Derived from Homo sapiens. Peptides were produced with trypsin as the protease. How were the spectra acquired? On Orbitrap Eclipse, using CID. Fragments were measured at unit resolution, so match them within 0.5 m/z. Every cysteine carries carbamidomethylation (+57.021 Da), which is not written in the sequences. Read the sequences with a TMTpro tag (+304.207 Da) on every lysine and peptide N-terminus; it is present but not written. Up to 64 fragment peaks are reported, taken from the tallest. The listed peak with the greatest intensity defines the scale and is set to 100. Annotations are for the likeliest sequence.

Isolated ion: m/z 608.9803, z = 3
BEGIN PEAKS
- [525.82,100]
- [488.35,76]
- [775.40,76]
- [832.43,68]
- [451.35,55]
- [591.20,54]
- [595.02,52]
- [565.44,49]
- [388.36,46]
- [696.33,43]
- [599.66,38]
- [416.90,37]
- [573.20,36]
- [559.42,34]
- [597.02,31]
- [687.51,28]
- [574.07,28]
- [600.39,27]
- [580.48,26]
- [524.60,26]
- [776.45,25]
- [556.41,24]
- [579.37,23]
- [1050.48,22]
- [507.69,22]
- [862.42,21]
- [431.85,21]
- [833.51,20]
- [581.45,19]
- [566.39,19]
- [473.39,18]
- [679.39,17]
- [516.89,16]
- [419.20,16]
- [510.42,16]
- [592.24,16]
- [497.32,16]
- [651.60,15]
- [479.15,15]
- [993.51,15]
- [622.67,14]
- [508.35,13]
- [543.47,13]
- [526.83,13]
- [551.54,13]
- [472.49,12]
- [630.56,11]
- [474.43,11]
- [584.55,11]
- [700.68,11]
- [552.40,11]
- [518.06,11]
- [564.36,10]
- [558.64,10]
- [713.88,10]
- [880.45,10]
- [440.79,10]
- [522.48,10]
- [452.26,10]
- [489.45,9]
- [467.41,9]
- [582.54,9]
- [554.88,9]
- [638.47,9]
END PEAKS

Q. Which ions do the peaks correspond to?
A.
  419.20 y3
  579.37 y4
  775.40 y6
  388.36 y6 2+
  832.43 y7
  416.90 y7 2+
  473.39 y8 2+
  565.44 y10 2+
  696.33 b3
  880.45 b5
  993.51 b6
  497.32 b6 2+
  1050.48 b7
  525.82 b7 2+
  862.42 b5-H2O
  488.35 b6-H2O 2+
  516.89 y9 2+ or b7-H2O 2+
  776.45 y6 13C
  833.51 y7 13C

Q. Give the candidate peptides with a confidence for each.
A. DFEPSLGPVCPFR
Conf.: 0.99

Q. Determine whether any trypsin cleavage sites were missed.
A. None.